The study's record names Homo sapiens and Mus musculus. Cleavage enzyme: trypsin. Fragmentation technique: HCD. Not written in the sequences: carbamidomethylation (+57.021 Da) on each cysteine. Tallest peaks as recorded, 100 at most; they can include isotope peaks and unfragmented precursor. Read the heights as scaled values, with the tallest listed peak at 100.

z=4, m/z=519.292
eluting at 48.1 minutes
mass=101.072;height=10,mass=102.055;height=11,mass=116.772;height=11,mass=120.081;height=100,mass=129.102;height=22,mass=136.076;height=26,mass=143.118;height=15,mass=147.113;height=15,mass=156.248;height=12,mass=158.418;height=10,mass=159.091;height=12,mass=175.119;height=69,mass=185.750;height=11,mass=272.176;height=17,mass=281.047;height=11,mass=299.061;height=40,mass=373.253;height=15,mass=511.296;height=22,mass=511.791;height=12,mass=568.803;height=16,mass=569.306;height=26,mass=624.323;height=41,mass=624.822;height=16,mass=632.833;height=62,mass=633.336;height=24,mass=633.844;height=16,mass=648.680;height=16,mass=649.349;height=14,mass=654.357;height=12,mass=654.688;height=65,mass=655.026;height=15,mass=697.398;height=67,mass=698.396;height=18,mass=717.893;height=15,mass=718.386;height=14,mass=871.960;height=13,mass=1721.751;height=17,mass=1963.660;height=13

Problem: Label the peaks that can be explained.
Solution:
* 175.119 = y1 +R
* 373.253 = y3 +VV
* 511.296 = y8++
* 568.803 = y9++ +D
* 632.833 = y10++ +Q
* 717.893 = y12++ +GL
* 654.357 = y16+++
* 697.398 = b6
* 624.323 = y10-NH3++
* 101.072 = immonium Q
* 102.055 = immonium E
* 136.076 = immonium Y
* 624.822 = y10-NH3++ 13C
* 633.336 = y10++ 13C
* 633.844 = y10++ 13C2
* 698.396 = b6 13C

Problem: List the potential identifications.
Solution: LQRIEGLQDYTIRDVVR
Conf.: secure, 99%
Lower-ranked matches: nothing close

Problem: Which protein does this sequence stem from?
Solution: LOC72520 protein (LOC72520, Q811J2, Mus musculus), residues 457 to 473.